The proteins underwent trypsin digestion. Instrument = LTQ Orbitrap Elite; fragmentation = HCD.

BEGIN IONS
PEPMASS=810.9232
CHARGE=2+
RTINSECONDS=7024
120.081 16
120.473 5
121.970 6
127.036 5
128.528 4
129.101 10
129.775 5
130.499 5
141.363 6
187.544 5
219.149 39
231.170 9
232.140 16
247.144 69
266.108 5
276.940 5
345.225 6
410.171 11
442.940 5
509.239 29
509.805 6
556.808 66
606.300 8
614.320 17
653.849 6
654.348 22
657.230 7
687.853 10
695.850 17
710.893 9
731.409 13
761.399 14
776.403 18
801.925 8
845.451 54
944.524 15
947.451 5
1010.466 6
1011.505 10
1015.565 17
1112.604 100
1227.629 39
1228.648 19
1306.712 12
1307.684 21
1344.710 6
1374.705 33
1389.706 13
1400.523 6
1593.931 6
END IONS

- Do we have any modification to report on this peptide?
  Yes, list succinylation on K11.

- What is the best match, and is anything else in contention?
  VFFDPAVNGTK[Succinyl]IGR
Confidence: 0.99

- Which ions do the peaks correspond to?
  {"1112.60": "y10", "247.14": "b2", "556.81": "y10(2+)", "845.45": "y7", "219.15": "a2", "1227.63": "y11", "1374.71": "y12", "509.24": "b4", "776.40": "b7", "1015.57": "y9", "614.32": "y11(2+)", "120.08": "imm(F)", "232.14": "y2", "944.52": "y8", "761.40": "y13(2+)", "731.41": "y6", "1389.71": "b12", "410.17": "FFD internal", "687.85": "y12(2+)", "801.93": "parent-H2O(2+)", "606.30": "b5", "345.23": "y3", "947.45": "b9"}

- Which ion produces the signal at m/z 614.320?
  The peak at m/z 614.320 belongs to y11(2+), i.e. the last 11 residues (DPAVNGTKIGR), charge 2+.

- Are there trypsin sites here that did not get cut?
  Zero missed sites.

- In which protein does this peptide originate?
  Peptidyl-prolyl cis-trans isomerase C, mitochondrial (CPR3, P25719), residues 24 to 37.

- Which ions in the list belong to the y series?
  y2, y3, y6, y7, y8, y9, y10, y11, y12 and y13.